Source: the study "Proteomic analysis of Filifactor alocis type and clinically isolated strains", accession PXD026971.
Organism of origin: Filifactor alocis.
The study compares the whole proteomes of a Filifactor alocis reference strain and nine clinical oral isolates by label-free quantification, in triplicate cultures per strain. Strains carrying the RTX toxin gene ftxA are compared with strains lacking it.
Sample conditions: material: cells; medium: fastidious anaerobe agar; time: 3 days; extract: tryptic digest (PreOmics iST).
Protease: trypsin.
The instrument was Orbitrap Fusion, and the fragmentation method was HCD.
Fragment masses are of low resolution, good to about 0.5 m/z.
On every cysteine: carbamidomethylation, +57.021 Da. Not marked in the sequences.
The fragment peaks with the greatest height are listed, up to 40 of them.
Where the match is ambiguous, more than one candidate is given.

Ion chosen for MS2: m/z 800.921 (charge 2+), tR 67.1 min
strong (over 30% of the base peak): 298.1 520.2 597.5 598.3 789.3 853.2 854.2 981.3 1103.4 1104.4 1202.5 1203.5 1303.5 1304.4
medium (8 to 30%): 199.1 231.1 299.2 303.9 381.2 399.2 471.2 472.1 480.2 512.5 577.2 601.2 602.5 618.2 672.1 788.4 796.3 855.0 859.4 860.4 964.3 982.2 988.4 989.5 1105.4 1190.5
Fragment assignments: b2 199.1; b3 298.1; b4-H2O 381.2; b4 399.2; y4-NH3 471.2; b5-H2O 480.2; y5-NH3 618.2; y7 789.3; y8 860.4; y10 1103.4; y10 isotope 1104.4; y11 1202.5; y11 isotope 1203.5; y12 1303.5
ID: TPVTVNEAPGFVVN(+0.98)R
Estimated probability: 70%
Other candidates: TPVTVN(+0.98)EAPGFVVNR (20%)
Species: Filifactor alocis; Measured neutral mass: 1599.827 Da